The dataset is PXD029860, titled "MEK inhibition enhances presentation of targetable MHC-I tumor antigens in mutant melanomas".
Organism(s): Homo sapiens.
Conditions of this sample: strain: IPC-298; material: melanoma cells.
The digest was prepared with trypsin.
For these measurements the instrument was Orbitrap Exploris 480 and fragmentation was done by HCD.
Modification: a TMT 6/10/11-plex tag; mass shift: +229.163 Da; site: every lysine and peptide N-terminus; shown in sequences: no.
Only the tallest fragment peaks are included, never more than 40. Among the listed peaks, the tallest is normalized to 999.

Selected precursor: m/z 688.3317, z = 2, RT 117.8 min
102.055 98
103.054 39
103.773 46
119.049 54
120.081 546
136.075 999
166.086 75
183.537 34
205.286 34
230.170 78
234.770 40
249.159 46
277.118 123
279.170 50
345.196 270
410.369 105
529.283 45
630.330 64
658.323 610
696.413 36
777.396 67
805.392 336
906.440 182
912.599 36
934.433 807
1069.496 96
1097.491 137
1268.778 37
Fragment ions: 136.075 = imm Y, 934.433 = b6, 658.323 = b4, 120.081 = imm F, 805.392 = b5, 345.196 = b1, 906.440 = a6, 1097.491 = b7, 277.118 = int. EF, 102.055 = imm E, 1069.496 = a7, 230.170 = cleaved tag, 166.086 = y1, 777.396 = a5, 630.330 = a4, 279.170 = y2, 529.283 = b3
Candidate peptides:
1. DPSEFEYLF (fairly confident)
Mods: only the fixed ones; Matched intensity: 90%; Bond coverage: 7 of 8; Taxon: Homo sapiens; Peptide ends: one end was not made by the enzyme